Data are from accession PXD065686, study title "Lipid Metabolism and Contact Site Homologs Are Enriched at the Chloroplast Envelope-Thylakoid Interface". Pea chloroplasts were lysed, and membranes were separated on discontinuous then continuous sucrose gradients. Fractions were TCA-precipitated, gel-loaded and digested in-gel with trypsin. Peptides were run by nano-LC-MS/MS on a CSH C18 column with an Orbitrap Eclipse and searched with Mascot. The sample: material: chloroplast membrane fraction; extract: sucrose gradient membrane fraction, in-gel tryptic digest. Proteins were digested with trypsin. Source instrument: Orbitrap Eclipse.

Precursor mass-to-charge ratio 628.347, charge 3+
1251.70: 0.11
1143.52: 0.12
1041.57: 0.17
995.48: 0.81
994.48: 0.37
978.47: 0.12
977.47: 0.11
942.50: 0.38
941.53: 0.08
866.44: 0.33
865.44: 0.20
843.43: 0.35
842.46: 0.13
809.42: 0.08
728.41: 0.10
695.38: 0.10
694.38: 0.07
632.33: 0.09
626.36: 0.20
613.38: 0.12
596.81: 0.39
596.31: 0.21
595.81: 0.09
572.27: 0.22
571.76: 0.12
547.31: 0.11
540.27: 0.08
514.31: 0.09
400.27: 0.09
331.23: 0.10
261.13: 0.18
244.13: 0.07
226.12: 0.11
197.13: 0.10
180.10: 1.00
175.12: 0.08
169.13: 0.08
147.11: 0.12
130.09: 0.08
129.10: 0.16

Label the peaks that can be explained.
175.12 is y1, 400.27 is y3, 514.31 is y4, 613.38 is y5, 728.41 is y6, 843.43 is y7, 942.50 is y8, 1041.57 is y9, 1251.70 is y11, 626.36 is y11++, 244.13 is b2, 632.33 is b6, 842.46 is b8, 941.53 is b9, 226.12 is b2-H2O

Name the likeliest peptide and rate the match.
DKLSSTPLVVDDVNPKR
ID confidence: 0.99
Another precursor seems to contribute: LM[Oxidation]EGNFSEALK/2 at m/z 627.81, with 147.11 is y1, 261.13 is b2, 331.23 is y3, 547.31 is y5, 694.38 is y6, 865.44 is y8, 994.48 is y9